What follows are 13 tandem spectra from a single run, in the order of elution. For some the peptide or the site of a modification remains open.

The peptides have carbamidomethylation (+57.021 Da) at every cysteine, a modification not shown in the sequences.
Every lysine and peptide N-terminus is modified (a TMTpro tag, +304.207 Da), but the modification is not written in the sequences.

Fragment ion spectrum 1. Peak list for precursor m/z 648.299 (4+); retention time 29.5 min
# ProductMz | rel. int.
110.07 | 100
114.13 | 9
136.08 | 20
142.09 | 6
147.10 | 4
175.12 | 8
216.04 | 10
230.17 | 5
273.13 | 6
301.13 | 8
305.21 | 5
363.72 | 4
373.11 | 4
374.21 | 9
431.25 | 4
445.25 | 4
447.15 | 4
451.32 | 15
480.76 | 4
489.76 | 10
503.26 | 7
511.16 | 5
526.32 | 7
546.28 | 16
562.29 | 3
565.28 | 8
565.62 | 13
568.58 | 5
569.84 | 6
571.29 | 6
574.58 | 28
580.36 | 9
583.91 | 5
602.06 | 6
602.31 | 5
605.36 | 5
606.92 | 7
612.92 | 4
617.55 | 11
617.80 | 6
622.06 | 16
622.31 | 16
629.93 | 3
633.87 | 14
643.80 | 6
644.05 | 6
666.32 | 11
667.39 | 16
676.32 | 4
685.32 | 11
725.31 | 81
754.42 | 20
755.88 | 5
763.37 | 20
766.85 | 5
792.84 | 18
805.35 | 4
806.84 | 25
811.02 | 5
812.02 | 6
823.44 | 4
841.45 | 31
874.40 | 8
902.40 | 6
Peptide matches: {"RHQYSDY[Phospho]DYHSSSEK": "85%", "RHQYSDYDY[Phospho]HSSSEK": "5%"}
The site of the modification is ambiguous.
Annotation for the first candidate:
immonium H 110.07
immonium Y 136.08
immonium Y(ph) 216.04
int. YH-CO 273.13
int. YH 301.13
intact tag 305.21
b3++ 363.72
b4++ 445.25
y1 451.32
y6-H2O++ 480.76
y6++ 489.76
b6++ 546.28
y7-H2O++ 562.29
y7++ 571.29
y2 580.36
b10+++ 583.91
b11+++ 612.92
p-H2O++++ 643.80
p-NH3++++ 644.05
y3 667.39
b8++ 725.31
y4 754.42
b9++ 806.84
y5-H2O 823.44
y5 841.45

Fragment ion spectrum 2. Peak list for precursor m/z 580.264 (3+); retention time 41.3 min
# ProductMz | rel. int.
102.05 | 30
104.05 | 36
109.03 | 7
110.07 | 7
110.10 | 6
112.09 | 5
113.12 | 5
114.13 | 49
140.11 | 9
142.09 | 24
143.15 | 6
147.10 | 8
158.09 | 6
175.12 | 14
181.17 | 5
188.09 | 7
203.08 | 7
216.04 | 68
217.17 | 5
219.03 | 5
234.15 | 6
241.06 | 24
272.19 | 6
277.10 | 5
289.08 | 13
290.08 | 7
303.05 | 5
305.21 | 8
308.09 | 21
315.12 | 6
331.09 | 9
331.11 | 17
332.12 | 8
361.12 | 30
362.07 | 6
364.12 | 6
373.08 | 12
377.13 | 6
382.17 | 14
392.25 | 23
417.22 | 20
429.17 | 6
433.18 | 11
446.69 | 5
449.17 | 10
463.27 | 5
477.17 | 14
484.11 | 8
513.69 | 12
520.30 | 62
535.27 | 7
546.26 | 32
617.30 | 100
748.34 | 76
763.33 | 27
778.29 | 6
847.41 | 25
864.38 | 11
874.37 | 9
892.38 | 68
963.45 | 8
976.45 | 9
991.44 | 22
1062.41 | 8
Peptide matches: {"SQY[Phospho]EVMAEQNR": "99%"}
Annotation:
immonium E 102.05
immonium M 104.05
immonium R-NH3 112.09
y1-NH3 158.09
y1 175.12
int. MA 203.08
immonium Y(ph) 216.04
intact tag 305.21
int. Y[Phospho]E 373.08
b1 392.25
y3 417.22
b2 520.30
y4 546.26
y5 617.30
y6 748.34
b3 763.33
y7 847.41
a4 864.38
b4-H2O 874.37
b4 892.38
a5 963.45
y8 976.45
b5 991.44

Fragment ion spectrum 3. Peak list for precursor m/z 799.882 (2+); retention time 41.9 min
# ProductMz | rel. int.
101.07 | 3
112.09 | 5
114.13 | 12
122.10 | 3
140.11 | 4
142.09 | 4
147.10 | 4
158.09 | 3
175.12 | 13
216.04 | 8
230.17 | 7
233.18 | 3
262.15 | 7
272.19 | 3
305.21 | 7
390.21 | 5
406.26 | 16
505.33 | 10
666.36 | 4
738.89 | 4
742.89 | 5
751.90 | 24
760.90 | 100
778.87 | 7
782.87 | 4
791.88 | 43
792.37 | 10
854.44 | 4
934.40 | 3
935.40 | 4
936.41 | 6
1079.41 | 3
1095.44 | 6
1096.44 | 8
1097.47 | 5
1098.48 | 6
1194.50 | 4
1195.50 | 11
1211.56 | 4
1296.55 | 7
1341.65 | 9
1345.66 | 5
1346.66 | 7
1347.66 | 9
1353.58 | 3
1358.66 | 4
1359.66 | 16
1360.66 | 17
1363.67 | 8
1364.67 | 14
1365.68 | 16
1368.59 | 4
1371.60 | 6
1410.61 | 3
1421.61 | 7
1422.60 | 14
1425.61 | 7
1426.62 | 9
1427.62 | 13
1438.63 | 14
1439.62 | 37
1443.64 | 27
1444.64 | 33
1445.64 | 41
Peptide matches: {"TVCSTY[Phospho]LQSR": "55%", "TVCST[Phospho]YLQSR": "20%", "TVCS[Phospho]TYLQSR": "15%"}
The site of the modification is ambiguous.
Annotation for the first candidate:
immonium Q 101.07
immonium R-NH3 112.09
y1-NH3 158.09
y1 175.12
immonium Y(ph) 216.04
y2 262.15
intact tag 305.21
y3 390.21
b1 406.26
b2 505.33
y7 934.40

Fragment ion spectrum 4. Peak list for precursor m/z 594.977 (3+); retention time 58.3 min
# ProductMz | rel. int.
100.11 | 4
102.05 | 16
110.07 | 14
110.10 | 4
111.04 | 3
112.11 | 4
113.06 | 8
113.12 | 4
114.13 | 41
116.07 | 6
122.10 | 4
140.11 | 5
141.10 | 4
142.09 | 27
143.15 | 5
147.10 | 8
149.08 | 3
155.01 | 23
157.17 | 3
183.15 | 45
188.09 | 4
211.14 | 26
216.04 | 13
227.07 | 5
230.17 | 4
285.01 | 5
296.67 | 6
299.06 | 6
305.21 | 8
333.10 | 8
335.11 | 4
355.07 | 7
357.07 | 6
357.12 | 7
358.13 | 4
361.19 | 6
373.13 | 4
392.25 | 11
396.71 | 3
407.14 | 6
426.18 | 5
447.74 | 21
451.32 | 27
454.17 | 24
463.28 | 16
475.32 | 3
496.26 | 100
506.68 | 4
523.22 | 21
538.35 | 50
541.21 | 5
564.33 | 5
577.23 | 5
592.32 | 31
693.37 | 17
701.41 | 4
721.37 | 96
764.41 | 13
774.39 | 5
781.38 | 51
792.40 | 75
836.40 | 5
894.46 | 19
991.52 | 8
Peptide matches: {"SAEEAPLY[Phospho]SK": "99%"}
Annotation:
immonium E 102.05
int. PL-CO 183.15
int. PL 211.14
immonium Y(ph) 216.04
intact tag 305.21
int. LY[Phospho] 357.12
b1 392.25
y4++ 447.74
y1 451.32
int. PLY[Phospho] 454.17
b2 463.28
y5++ 496.26
y2 538.35
int. PLY[Phospho]S 541.21
a3 564.33
b3 592.32
a4 693.37
b4 721.37
a5 764.41
b5-H2O 774.39
y3 781.38
b5 792.40
y4 894.46
y5 991.52

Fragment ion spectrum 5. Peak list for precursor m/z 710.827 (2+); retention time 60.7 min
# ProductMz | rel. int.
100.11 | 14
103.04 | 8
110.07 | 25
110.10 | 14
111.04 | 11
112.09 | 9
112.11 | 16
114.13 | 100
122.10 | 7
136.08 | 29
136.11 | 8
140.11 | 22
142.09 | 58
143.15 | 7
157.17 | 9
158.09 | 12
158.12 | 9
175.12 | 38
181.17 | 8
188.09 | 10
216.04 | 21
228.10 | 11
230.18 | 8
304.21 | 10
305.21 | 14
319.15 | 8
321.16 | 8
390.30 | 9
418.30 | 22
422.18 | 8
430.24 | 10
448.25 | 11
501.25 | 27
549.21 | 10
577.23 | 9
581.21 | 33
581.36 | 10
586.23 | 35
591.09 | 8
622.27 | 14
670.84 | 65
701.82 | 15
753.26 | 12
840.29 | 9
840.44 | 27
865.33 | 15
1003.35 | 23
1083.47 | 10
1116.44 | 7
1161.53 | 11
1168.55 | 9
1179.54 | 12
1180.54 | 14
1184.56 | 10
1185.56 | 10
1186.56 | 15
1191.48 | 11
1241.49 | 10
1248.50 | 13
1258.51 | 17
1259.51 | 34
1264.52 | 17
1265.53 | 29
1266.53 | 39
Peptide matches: {"IYSGDY[Phospho]YR": "95%"}
Annotation:
immonium R-NH3 112.09
immonium Y 136.08
y1-NH3 158.09
y1 175.12
immonium Y(ph) 216.04
intact tag 305.21
y2-NH3 321.16
a1 390.30
b1 418.30
y3 581.21
b2 581.36
p-H2O++ 701.82
y5 753.26
y6 840.29
b5 840.44
y7 1003.35
b6 1083.47

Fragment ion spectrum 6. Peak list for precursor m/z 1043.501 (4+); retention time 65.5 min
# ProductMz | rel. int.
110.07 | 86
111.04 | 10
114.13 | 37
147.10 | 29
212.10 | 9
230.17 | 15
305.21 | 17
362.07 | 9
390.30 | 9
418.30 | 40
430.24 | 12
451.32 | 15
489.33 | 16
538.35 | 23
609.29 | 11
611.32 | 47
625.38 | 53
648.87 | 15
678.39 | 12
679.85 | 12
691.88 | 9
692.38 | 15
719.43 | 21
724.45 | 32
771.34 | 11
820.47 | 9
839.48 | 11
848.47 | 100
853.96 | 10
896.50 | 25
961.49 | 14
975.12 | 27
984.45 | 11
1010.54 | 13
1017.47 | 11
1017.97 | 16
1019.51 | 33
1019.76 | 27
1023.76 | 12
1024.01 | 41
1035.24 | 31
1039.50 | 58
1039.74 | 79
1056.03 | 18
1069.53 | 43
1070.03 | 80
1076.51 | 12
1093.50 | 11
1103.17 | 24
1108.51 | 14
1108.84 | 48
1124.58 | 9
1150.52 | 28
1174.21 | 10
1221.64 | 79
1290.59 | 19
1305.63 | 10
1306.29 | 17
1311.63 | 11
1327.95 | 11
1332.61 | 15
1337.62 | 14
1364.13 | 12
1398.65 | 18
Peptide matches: {"LATEEPPPRSPPESESEPY[Phospho]TFSHPNNGDVSSK": "75%", "LATEEPPPRSPPESESEPYT[Phospho]FSHPNNGDVSSK": "15%", "LATEEPPPRSPPESESEPYTFS[Phospho]HPNNGDVSSK": "10%"}
The site of the modification is ambiguous.
Annotation for the first candidate:
immonium H 110.07
int. PN 212.10
intact tag 305.21
a1 390.30
b1 418.30
y1 451.32
b2 489.33
y2 538.35
y9++ 611.32
y3 625.38
y10++ 679.85
b10++ 691.88
b10++ M+1 692.38
b4 719.43
y4 724.45
a5 820.47
y5 839.48
b5 848.47
y6 896.50
b15++ 961.49
y7 1010.54
y15++ 1017.47
y15++ M+1 1017.97
b17++ 1069.53
b17++ M+1 1070.03
y27+++ 1108.51
y27+++ M+1 1108.84
y8 1124.58
y9 1221.64

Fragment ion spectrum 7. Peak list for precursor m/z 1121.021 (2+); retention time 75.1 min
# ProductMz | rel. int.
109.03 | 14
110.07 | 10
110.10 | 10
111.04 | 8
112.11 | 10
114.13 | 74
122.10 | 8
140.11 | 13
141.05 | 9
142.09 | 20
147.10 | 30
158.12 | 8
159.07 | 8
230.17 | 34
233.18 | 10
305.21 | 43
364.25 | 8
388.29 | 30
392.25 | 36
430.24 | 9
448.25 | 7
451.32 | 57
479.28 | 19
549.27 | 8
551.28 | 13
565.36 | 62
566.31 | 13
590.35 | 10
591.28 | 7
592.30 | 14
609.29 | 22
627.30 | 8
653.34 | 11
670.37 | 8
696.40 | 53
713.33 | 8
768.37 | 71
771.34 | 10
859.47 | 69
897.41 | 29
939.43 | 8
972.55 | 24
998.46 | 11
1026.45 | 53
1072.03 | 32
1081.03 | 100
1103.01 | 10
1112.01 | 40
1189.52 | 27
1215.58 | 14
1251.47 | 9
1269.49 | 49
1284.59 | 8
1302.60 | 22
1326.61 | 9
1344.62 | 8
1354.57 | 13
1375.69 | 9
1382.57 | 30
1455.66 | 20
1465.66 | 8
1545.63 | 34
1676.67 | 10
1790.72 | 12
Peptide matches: {"SSSSDEEY[Phospho]IYMNK": "95%"}
Annotation:
intact tag 305.21
a1 364.25
b1 392.25
y1 451.32
b2 479.28
y2 565.36
b3 566.31
b4 653.34
y3 696.40
b5 768.37
y4 859.47
b6 897.41
y5 972.55
a7 998.46
b7 1026.45
p-H3PO4++ 1072.03
p-H2O++ 1112.01
y6 1215.58
b8-H2O 1251.47
b8 1269.49
y7-H2O 1326.61
y7 1344.62
a9 1354.57
b9 1382.57
y8-H2O 1455.66
b10 1545.63
b11 1676.67
b12 1790.72

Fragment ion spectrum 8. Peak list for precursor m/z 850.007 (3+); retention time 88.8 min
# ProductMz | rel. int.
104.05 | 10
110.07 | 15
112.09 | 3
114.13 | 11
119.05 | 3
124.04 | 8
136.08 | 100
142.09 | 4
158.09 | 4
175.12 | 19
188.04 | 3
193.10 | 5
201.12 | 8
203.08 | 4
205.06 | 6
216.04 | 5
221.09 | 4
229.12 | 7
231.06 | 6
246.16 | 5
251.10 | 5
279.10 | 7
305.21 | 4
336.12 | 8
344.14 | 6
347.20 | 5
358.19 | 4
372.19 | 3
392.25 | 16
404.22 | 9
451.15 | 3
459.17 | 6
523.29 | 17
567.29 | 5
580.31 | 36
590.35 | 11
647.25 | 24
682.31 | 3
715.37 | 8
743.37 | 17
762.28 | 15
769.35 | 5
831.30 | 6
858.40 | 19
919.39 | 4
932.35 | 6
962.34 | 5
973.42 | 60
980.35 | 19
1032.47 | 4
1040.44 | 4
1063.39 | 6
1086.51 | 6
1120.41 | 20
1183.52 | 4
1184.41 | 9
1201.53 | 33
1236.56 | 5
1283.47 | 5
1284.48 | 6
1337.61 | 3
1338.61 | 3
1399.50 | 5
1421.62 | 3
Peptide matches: {"SMGYDDLDYGM[Oxidation]MSDY[Phospho]GTAR": "98%"}
Annotation:
immonium M 104.05
immonium R-NH3 112.09
immonium Y 136.08
y1-NH3 158.09
y1 175.12
int. GY-CO 193.10
int. DL-CO 201.12
int. GM[Oxidation] 205.06
immonium Y(ph) 216.04
int. GY 221.09
int. DL 229.12
int. DD 231.06
y2 246.16
int. YD-CO 251.10
int. YD 279.10
intact tag 305.21
int. GYD 336.12
int. DDL 344.14
y3 347.20
b1 392.25
y4 404.22
int. GYDD 451.15
int. DDLD 459.17
b2 523.29
b3 580.31
y5 647.25
a4 715.37
b4 743.37
y6 762.28
y7-H2O 831.30
b5 858.40
y8-H2O 962.34
b6 973.42
y8 980.35
y9-CH4SO 1063.39
b7 1086.51
y10-CH4SO 1120.41
b8-H2O 1183.52
y10 1184.41
b8 1201.53
y11-CH4SO 1283.47
y11-CH4SO M+1 1284.48
b10 1421.62

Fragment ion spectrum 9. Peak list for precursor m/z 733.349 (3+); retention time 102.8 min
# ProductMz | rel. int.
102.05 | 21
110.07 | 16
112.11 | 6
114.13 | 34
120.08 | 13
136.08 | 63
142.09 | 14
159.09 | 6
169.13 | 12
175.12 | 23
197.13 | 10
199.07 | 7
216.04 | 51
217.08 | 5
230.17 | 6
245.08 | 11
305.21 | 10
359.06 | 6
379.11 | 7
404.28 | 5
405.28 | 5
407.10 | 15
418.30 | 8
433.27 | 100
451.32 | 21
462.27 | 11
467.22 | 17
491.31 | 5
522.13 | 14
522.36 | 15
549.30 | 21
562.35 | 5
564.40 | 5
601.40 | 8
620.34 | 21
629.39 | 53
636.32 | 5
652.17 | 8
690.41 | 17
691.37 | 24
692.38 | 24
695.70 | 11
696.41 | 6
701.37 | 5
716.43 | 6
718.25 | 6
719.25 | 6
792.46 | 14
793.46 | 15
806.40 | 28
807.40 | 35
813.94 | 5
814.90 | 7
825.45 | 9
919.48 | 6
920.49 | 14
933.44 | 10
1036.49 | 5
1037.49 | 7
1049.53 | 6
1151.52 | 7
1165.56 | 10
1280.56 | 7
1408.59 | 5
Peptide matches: {"QPVYY[Phospho]DELDAASSSLR": "98%"}
Annotation:
immonium E 102.05
immonium Y 136.08
y1 175.12
immonium Y(ph) 216.04
intact tag 305.21
a1 405.28
b1 433.27
y4 462.27
int. YY[Phospho]D 522.13
y5 549.30
a3 601.40
y6 620.34
b3 629.39
y7 691.37
int. PVYY[Phospho]D 718.25
b4 792.46
y8 806.40
y9 919.48

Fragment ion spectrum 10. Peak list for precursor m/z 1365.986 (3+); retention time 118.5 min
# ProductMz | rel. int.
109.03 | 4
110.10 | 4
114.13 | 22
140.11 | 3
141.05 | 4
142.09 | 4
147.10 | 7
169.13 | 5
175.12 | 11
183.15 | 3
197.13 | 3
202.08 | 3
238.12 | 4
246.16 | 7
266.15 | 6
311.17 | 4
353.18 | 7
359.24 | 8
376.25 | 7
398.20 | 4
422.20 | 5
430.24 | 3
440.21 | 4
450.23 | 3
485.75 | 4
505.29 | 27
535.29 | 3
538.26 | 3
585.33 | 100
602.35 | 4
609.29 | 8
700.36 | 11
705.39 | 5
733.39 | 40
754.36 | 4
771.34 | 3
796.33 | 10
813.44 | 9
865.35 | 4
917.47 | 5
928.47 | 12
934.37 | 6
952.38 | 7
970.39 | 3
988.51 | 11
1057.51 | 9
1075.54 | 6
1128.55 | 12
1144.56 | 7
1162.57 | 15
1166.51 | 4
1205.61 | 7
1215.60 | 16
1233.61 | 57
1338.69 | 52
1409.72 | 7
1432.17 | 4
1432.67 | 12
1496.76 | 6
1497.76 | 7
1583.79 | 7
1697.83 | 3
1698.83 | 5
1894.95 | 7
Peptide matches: {"AEPMPSASSAPPASSLY[Phospho]SSPVNSSAPLAEDIDPELAR": "55%", "AEPMPSASSAPPASSLYSS[Phospho]PVNSSAPLAEDIDPELAR": "25%", "AEPMPSASSAPPASSLYS[Phospho]SPVNSSAPLAEDIDPELAR": "5%", "AEPMPSASSAPPASS[Phospho]LYSSPVNSSAPLAEDIDPELAR": "5%"}
The site of the modification is ambiguous.
Annotation for the first candidate:
int. PV-CO 169.13
y1 175.12
int. PV 197.13
int. NS 202.08
y2 246.16
int. APP 266.15
int. PVN 311.17
int. SAPP 353.18
y3 359.24
b1 376.25
int. SPVN 398.20
int. PPASS 440.21
b2 505.29
y5 585.33
b3 602.35
y6 700.36
a4 705.39
b4 733.39
y7 813.44
b6 917.47
y8 928.47
b7 988.51
y9 1057.51
b8 1075.54
y10 1128.55
b9-H2O 1144.56
b9 1162.57
a10 1205.61
b10-H2O 1215.60
b10 1233.61
y12 1338.69
y13 1409.72
y27++ 1432.17
y27++ M+1 1432.67
y14 1496.76
y14 M+1 1497.76
y15 1583.79
y16 1697.83
y16 M+1 1698.83

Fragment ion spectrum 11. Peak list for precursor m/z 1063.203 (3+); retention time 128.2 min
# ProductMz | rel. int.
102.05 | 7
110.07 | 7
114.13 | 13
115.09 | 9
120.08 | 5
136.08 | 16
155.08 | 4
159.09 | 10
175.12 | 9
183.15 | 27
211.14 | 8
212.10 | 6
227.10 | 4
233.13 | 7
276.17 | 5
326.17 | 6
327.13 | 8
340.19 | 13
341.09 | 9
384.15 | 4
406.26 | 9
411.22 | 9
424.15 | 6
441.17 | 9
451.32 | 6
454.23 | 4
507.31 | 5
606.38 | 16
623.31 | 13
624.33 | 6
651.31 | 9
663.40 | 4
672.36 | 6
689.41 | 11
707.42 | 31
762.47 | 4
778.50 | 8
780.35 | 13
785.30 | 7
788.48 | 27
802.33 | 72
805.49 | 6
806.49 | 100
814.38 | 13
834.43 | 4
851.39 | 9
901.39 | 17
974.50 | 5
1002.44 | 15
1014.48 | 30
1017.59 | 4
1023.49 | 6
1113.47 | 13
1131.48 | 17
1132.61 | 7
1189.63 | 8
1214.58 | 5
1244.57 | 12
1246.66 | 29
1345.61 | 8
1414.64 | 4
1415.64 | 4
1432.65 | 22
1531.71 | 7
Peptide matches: {"TTVTVPNDGGPIEAVSTIETVPY[Phospho]WTR": "99%"}
Annotation:
immonium E 102.05
immonium Y 136.08
int. GP 155.08
immonium W 159.09
y1 175.12
int. PI-CO 183.15
int. PI 211.14
int. PN 212.10
y2 276.17
int. PND 327.13
int. PIE 340.19
int. PY[Phospho] 341.09
int. PNDG 384.15
b1 406.26
int. PIEA 411.22
int. PNDGG 441.17
b2 507.31
b3 606.38
b4-H2O 689.41
b4 707.42
a5 778.50
y5-NH3 785.30
b5-H2O 788.48
y5 802.33
b5 806.49
y6 901.39
y7 1002.44
b7 1017.59
y8-H2O 1113.47
y8 1131.48
b8 1132.61
b9 1189.63
y9 1244.57
b10 1246.66
y10 1345.61
y11-H2O 1414.64
y11-H2O M+1 1415.64
y11 1432.65
y12 1531.71

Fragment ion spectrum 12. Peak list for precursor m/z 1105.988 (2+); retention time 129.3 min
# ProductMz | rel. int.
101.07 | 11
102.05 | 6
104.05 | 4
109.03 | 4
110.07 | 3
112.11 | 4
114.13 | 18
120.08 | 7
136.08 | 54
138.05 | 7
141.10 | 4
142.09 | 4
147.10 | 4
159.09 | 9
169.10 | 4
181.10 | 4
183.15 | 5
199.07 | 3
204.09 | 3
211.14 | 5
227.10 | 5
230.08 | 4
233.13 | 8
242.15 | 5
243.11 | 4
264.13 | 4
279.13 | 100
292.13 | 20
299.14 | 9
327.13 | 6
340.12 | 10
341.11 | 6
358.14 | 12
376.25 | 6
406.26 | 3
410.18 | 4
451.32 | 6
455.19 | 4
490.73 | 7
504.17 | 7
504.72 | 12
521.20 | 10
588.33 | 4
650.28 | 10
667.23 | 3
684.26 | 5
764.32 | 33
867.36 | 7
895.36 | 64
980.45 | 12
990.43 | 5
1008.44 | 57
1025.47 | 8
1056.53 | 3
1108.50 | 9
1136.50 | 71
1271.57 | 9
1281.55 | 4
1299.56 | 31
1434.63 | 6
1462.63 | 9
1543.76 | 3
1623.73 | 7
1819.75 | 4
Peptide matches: {"TY[Phospho]DMIQYYQNDIPY": "99%"}
Annotation:
immonium Q 101.07
immonium M 104.05
immonium Y 136.08
int. IP-CO 183.15
int. IP 211.14
int. ND 230.08
int. IQ 242.15
int. QN 243.11
int. QY-CO 264.13
y2 279.13
int. QY 292.13
int. YY-CO 299.14
int. YY 327.13
int. QND 358.14
b1 406.26
int. QYY 455.19
int. YQND 521.20
b3 764.32
a4 867.36
b4 895.36
a5 980.45
b5-H2O 990.43
b5 1008.44
a6 1108.50
b6 1136.50
a7 1271.57
b7-H2O 1281.55
b7 1299.56
a8 1434.63
b8 1462.63
b11 1819.75

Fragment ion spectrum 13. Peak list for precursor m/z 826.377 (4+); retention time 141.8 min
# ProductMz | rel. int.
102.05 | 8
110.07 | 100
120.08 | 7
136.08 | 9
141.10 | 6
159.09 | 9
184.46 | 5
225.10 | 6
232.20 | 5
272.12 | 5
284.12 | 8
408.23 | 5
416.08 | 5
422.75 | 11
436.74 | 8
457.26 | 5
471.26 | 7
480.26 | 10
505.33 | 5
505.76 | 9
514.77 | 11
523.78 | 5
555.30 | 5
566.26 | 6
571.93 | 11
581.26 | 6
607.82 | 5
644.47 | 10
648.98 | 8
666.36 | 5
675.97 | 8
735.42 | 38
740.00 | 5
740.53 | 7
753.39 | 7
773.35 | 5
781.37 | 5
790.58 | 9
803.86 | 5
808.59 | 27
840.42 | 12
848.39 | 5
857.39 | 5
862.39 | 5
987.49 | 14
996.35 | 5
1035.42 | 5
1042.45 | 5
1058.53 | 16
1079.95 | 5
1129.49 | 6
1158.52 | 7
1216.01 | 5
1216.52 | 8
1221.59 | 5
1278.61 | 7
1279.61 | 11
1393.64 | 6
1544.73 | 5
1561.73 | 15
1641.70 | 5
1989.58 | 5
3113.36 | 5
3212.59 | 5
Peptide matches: {"LSTEHSSVSEY[Phospho]HPADGYAFSSNIYTR": "65%", "LSTEHS[Phospho]SVSEYHPADGYAFSSNIYTR": "15%", "LSTEHSS[Phospho]VSEYHPADGYAFSSNIYTR": "10%", "LSTEHSSVS[Phospho]EYHPADGYAFSSNIYTR": "5%"}
The site of the modification is ambiguous.
Annotation for the first candidate:
immonium E 102.05
immonium H 110.07
immonium F 120.08
immonium Y 136.08
int. HS 225.10
int. PAD 284.12
b5++ 436.74
b6-H2O++ 471.26
b6++ 480.26
b2 505.33
b7-H2O++ 514.77
b7++ 523.78
b12+++ 581.26
b9-H2O++ 607.82
y5 666.36
b4 735.42
y6 753.39
y14++ 781.37
y7 840.42
b12-H2O++ 862.39
y8 987.49
y9 1058.53
b18++ 1158.52
y21++ 1216.01
y21++ M+1 1216.52
y10 1221.59
y11 1278.61
y12 1393.64
y14 1561.73

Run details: The sample originates from Homo sapiens. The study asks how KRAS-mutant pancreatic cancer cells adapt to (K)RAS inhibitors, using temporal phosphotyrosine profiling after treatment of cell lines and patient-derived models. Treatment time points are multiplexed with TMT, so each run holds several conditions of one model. Tryptic peptides TMT-labelled and pooled; phosphotyrosine immunoprecipitation (4G10, PT66) then Fe-NTA cleanup; C18 capillary nanoLC, DDA on Orbitrap Exploris 480; crude total peptides run on Q Exactive Plus for channel normalisation. Conditions of this sample: strain: Panc 04.03; material: pancreatic cancer cells. Digest: trypsin. MS/MS on Orbitrap Exploris 480, fragmentation by HCD.